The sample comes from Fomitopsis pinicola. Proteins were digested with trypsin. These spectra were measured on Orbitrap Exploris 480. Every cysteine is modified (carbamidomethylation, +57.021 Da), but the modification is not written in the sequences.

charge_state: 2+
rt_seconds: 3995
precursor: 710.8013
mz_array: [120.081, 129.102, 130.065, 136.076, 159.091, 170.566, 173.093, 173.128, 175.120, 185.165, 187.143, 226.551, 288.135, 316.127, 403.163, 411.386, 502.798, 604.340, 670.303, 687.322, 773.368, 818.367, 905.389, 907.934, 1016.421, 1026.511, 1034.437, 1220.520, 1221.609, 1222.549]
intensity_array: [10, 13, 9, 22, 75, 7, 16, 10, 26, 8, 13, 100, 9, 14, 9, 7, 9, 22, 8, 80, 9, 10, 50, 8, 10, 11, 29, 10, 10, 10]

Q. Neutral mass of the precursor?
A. A neutral mass of 1419.588 Da follows from (m/z − 1.00728) × 2.

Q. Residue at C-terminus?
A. Arginine (R)

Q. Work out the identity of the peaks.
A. 159.091 = imm. W; 173.093 = a2; 175.120 = y1; 403.163 = internal WES; 670.303 = y5-NH3; 687.322 = y5; 818.367 = y6; 905.389 = y7; 1016.421 = y8-H2O; 1034.437 = y8; 1220.520 = y9

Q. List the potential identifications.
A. AEWESMPWNDR 98%